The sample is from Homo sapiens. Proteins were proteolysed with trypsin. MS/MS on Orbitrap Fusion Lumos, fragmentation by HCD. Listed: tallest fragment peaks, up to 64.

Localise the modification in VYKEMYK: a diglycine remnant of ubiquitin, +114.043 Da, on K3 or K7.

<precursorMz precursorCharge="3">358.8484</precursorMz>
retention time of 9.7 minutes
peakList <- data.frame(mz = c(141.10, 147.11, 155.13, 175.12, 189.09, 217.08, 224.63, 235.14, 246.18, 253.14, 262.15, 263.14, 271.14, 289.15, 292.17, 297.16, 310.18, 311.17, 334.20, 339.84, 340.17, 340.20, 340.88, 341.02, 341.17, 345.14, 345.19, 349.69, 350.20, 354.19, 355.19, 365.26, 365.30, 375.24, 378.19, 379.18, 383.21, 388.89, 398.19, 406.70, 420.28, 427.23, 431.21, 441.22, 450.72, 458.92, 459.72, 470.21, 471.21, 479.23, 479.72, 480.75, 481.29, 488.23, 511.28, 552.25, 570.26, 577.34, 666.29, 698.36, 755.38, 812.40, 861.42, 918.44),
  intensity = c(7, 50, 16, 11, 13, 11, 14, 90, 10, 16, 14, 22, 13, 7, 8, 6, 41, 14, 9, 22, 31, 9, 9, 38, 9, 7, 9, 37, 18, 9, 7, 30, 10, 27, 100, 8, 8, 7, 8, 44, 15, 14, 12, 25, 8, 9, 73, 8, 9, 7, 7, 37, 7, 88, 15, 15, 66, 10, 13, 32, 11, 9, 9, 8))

The modification is placed on K3, which gives VYK(gg)EMYK. Take y1 at 147.11, y2 at 310.18 and y4 at 570.26: this evidence fits K3 and not K7.

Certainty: very strong
Peak assignments: y1 at 147.11, a2 at 235.14, b3++ at 253.14, b2 at 263.14, y2-H2O at 292.17, y2 at 310.18, y5-NH3++ at 398.19, y5++ at 406.70, y3 at 441.22, y6-H2O++ at 479.23, y6-NH3++ at 479.72, y6++ at 488.23, y4-H2O at 552.25, y4 at 570.26, internal YK(gg)EM at 666.29, y5 at 812.40